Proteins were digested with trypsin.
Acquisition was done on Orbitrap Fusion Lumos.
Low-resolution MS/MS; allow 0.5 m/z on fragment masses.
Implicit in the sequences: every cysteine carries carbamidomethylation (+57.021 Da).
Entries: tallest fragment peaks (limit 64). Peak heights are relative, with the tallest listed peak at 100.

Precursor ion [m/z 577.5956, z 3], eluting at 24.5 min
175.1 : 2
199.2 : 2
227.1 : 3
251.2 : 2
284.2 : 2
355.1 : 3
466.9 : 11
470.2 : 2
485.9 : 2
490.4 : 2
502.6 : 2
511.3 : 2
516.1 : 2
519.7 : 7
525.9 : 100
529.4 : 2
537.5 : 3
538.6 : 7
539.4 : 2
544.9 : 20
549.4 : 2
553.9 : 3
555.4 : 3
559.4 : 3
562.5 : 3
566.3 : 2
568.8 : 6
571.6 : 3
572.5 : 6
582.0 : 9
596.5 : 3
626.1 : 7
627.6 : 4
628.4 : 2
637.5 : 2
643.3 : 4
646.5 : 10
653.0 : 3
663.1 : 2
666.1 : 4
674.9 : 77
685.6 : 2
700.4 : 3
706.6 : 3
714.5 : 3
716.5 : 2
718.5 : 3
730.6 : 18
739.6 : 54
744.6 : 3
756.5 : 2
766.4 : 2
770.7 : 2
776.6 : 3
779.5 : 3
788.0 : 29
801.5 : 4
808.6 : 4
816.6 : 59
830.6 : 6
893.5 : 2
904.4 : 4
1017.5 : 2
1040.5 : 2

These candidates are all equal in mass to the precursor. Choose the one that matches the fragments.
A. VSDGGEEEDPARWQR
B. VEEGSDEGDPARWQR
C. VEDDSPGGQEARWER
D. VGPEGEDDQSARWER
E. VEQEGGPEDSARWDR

VGPEGEDDQSARWER, listed as D. Matching b and y ions: 6 for A, 5 for B, 9 for C, 11 for D and 5 for E.

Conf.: very strong, 99%
Fragment ions: 525.9 (y13³⁺), 674.9 (y11²⁺), 816.6 (y14²⁺), 739.6 (y12²⁺), 788.0 (y13²⁺), 544.9 (y14³⁺), 730.6 (y12-H2O²⁺), 466.9 (y7²⁺), 646.5 (y10²⁺ or y4), 582.0 (y9²⁺), 700.4 (y5-NH3), 714.5 (b13²⁺), 175.1 (y1)